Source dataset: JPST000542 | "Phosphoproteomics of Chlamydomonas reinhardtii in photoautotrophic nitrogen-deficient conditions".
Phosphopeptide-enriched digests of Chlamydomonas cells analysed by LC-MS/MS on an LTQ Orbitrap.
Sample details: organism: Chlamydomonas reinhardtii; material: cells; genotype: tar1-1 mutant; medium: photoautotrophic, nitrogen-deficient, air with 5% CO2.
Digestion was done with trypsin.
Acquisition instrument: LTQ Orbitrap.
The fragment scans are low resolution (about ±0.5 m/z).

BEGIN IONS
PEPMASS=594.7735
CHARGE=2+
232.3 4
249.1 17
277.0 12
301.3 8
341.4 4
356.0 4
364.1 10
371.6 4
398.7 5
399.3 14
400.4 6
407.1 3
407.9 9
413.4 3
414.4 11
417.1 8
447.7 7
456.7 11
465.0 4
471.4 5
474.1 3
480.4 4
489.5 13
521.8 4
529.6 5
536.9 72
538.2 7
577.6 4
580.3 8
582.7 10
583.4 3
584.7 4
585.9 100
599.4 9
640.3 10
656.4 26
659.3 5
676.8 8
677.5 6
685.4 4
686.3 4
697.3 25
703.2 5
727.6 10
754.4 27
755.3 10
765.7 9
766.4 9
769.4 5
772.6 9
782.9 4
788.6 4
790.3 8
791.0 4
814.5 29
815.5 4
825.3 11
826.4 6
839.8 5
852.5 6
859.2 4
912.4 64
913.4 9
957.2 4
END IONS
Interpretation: IYSAGGGAIS(ph)GR
Certainty: 0.99
Could also be: n/a
Formula: C47H78N15O19P
Calculated mass: 1187.5336 Da
Precursor mass error: -1.0 ppm
Cleavages seen: 9 of 11
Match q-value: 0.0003
Fragment annotation: {"y2": 232.3, "y3": 399.3, "y5": 583.4, "y6": 640.3, "y7": 697.3, "y8": 754.4, "y9": 825.3, "y10": 912.4, "y10^2": 456.7, "b2": 277.0, "b3": 364.1, "b8": 677.5, "b9": 790.3, "y3-H3PO4": 301.3, "y4-H3PO4": 414.4, "y7-H3PO4": 599.4, "y8-H3PO4": 656.4, "y9-H3PO4": 727.6, "y10-H3PO4": 814.5, "y10-H3PO4^2": 407.9, "y11-H3PO4^2": 489.5, "b4-H2O": 417.1, "b5-H2O": 474.1, "b8-H2O": 659.3, "a2": 249.1, "precursor-H2O^2": 585.9, "y8 isotope": 755.3, "y10-H3PO4 isotope": 815.5, "y9 isotope": 826.4, "y10 isotope": 913.4}